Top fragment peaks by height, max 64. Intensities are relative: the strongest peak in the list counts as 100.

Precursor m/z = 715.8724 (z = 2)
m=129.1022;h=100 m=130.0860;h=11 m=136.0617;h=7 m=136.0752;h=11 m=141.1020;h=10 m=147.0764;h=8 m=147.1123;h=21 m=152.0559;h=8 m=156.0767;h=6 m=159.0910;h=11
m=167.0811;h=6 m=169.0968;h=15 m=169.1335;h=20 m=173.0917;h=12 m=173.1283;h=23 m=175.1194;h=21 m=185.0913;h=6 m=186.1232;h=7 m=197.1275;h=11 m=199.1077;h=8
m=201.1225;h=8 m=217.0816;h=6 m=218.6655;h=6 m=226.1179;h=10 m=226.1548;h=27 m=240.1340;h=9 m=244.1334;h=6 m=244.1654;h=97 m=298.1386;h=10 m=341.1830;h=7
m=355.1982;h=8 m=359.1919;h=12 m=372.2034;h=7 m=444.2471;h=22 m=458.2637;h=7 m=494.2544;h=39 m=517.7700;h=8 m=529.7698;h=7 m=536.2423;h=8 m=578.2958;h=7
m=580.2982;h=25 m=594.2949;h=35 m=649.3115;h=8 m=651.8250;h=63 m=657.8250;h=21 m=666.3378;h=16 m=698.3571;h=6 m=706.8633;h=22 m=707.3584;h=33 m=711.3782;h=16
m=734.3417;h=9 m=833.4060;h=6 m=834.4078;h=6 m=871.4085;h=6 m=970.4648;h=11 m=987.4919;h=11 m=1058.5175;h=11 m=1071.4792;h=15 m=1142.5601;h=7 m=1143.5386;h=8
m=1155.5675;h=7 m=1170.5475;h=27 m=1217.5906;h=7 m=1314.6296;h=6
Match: VPAERYRDAEPK (almost certain, 99%)
Modified residues: none
Elemental formula: C62H99N19O20
Theoretical neutral mass: 1429.7314 Da
Mass error: -0.8 ppm
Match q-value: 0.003
Observed mass: 1429.730 Da
Order not fixed by the main ion series: A3-E4, R5-D8
Fragment matches:
mz,ion
129.1022,y1-H2O
130.0860,y1-NH3
136.0752,imm. Y
141.1020,internal PA-CO
147.1123,y1
169.0968,internal PA
169.1335,a2
197.1275,b2
226.1548,y2-H2O
244.1654,y2
298.1386,internal PAE
355.1982,y3-H2O
444.2471,y4
494.2544,b8 2+
517.7700,y8 2+
529.7698,b9 2+
594.2949,b10 2+
657.8250,y11-NH3 2+
666.3378,y11 2+
698.3571,b6-H2O
706.8633,prec-H2O 2+
707.3584,prec-NH3 2+
970.4648,b8-NH3
987.4919,b8
1058.5175,b9
1170.5475,b10-NH3
1217.5906,y10-NH3
1314.6296,y11-NH3

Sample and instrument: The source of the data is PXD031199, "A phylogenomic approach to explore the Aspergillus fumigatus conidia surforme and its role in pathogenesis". Experimental condition: material: conidial surface peptides (trypsin shaving); medium: potato dextrose agar. Proteins were subjected to digestion with trypsin. The data come from Q Exactive HF.